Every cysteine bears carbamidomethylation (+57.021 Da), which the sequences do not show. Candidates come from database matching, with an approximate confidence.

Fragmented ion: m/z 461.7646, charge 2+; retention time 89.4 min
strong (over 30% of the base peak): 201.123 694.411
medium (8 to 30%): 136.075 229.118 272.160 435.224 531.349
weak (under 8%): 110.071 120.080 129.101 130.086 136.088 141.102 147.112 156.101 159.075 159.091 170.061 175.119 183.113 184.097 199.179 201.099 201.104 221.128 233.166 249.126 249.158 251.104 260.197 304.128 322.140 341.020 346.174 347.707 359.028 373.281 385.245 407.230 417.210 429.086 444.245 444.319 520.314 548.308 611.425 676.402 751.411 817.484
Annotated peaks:
201.123	a2
694.411	y6
136.075	imm(Y)
531.349	y5
229.118	b2
435.224	internal LYSA
272.160	internal SAL
147.112	y1
260.197	y2
322.140	internal YSA
444.319	y4
304.128	internal YSA-H2O
129.101	y1-H2O
373.281	y3
385.245	internal SALI
130.086	y1-NH3
251.104	internal YS
676.402	y6-H2O
159.075	internal SA
347.707	y6^2
Possible sequences:
#1 DLYSALIK: 99%
Chemical formula: C43H71N9O13 | Explained intensity: 84% | Cleavages seen: 6 of 7 | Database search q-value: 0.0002 | Neutral mass: 921.515 Da | Order taken from the database: D1-L2

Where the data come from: The sample was taken from Cricetulus griseus. Experimental condition: strain: CHO-K1 (monoclonal antibody producing); material: cells; medium: SFM-II; treatment: temperature shift to 31 °C. Proteins were cut into peptides with trypsin. Run on Orbitrap Eclipse, fragmented with HCD.